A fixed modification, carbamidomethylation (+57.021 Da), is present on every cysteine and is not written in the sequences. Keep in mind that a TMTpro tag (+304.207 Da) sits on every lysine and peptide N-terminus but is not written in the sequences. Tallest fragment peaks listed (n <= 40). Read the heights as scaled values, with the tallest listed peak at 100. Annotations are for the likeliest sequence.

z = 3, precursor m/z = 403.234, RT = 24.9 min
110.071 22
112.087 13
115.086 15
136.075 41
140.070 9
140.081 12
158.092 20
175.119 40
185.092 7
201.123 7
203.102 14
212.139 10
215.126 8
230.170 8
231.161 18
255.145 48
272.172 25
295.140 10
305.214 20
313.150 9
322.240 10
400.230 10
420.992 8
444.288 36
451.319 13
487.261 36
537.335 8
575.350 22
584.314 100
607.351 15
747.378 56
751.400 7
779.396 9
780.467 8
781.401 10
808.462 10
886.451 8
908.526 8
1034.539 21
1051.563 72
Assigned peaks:
y1 +R: 175.119
y2 +P: 272.172
y3 +Q: 400.230
y4 +S: 487.261
y5 +P: 584.314
y6 +Y: 747.378
b1++ +R: 231.161
b4 +YPS: 808.462
y1-NH3: 158.092
y2-NH3: 255.145
b2-NH3: 607.351
a4: 780.467
int(PS): 185.092
int(PSQ-H2O): 295.140
int(PSQ): 313.150
Imm-R-NH3: 112.087
Imm-Y: 136.075
tag ion: 305.214
Rank 1: RYPSQPR, 99%
Bonds covered: 6 of 6 | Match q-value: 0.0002 | Protein: Alpha-N-acetylglucosaminidase (Naglu, O88325) | Measured neutral mass: 1206.680 Da | Order taken from the database: none

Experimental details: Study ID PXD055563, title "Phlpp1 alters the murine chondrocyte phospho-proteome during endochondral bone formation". Taxonomy: Mus musculus. Sample details: material: chondrocytes; extract: total protein (unenriched); fraction: 11. Proteolytic enzyme: trypsin. The measurements were made on Orbitrap Fusion Lumos.